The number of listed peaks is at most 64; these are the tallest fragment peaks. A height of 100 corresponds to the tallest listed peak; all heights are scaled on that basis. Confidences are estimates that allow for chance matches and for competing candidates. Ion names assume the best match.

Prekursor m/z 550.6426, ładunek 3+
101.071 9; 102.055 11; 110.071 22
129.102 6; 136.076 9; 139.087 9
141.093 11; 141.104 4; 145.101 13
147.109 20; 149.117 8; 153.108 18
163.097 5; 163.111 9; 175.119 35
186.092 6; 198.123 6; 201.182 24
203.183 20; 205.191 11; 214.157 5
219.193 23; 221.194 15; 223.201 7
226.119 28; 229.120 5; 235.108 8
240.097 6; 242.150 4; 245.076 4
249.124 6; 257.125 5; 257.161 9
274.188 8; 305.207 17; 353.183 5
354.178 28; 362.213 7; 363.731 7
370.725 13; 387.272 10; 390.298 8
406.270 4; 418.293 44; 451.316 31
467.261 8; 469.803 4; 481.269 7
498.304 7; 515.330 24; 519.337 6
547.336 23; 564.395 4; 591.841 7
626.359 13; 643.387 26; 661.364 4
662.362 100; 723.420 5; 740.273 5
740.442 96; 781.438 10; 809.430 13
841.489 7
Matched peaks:
y1 +R: 175.119
y2 +V: 274.188
y3 +I: 387.272
y4 +Q: 515.330
y5 +Q: 643.387
y6 +P: 740.442
y6^2+: 370.725
y7 +T: 841.489
b1 +[+304.2054]-L: 418.293
b2 +E: 547.336
b3 +D: 662.362
b4 +F: 809.430
y2-NH3: 257.161
y4-NH3: 498.304
y5-NH3: 626.359
y6-NH3: 723.420
y6-NH3^2+: 362.213
a1: 390.298
a2: 519.337
a4: 781.438
internal PQ-CO: 198.123
internal QI-CO: 214.157
internal PQ: 226.119
internal QI: 242.150
internal ED: 245.076
internal FT: 249.124
internal QQ: 257.125
internal PQQ: 354.178
internal PQQI: 467.261
imm(Q): 101.071
imm(E): 102.055
Possible peptides:
1. [+304.2054]-LEDFTPQQIVR - very high
Monoisotopic mass: 1648.9091 Da
Error: -1.9 ppm
Matched intensity: 62%
Bonds covered: 10 of 10
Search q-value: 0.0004
Protein: Protein RRP5 homolog (PDCD11, A0A8C2R1B4)
Residues: 1291-1301
Species: Capra hircus
Measured neutral mass: 1648.906 Da
Residues the ladder does not order: none

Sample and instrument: Organism(s): Capra hircus. Conditions of this sample: strain: Anhui white goat; material: ovary; itraq mix: prepubertal and pubertal ovaries. Proteolysis was carried out with trypsin. Mass spectrometer: Q Exactive HF.